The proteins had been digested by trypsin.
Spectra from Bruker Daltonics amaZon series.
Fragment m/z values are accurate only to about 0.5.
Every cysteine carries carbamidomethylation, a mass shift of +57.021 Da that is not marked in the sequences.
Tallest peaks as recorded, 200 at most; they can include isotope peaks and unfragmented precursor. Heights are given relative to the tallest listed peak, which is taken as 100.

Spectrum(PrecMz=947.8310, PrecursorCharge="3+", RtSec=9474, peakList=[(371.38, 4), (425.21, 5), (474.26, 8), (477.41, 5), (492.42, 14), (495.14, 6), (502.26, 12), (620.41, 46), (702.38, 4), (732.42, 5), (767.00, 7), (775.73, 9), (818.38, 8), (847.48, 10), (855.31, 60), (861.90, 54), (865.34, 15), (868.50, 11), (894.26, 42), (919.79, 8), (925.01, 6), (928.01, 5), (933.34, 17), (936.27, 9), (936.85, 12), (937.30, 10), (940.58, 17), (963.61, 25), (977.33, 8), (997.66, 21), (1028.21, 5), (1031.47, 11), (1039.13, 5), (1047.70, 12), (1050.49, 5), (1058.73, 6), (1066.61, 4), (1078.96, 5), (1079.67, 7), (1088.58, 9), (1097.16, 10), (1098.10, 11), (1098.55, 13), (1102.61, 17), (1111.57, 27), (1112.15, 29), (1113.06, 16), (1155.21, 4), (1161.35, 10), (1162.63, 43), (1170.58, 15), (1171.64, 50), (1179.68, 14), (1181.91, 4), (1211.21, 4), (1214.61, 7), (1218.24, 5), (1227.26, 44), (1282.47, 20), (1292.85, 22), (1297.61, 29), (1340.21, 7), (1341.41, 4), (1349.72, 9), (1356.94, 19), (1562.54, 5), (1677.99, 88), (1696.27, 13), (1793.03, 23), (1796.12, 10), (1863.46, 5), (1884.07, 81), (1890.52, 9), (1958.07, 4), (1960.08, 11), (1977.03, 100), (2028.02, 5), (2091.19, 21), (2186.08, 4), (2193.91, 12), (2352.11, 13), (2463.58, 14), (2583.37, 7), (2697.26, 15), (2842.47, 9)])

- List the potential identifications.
  YPQIFTDLADKQEITDDLDKLMTK
Probability: 99%

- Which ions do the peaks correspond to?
  492.42 -> y4 | 620.41 -> y5 | 425.21 -> y7(2+) | 963.61 -> y8 | 1179.68 -> y10 | 1677.99 -> y14 | 1793.03 -> y15 | 1977.03 -> y17 | 1097.16 -> y19(2+) | 1170.58 -> y20(2+) | 1227.26 -> y21(2+) | 502.26 -> b4 | 865.34 -> b7 | 997.66 -> b17(2+) | 1111.57 -> b19(2+) | 1297.61 -> b22(2+) | 1162.63 -> y10-NH3 | 1960.08 -> y17-NH3 | 1218.24 -> y21-H2O(2+) | 1282.47 -> y22-H2O(2+) | 855.31 -> y22-H2O(3+) | 371.38 -> b3-H2O | 732.42 -> b6-H2O | 847.48 -> b7-H2O | 1102.61 -> b19-H2O(2+) | 474.26 -> y4-H2O or a4 | 775.73 -> y13(2+) or b13(2+) | 1292.85 -> y11 or b11

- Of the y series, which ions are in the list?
  y4, y5, y7, y8, y10, y14, y15, y17, y19, y20 and y21.

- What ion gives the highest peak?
  The peak at m/z 1977.03 belongs to y17, i.e. the last 17 residues (LADKQEITDDLDKLMTK), charge 1+.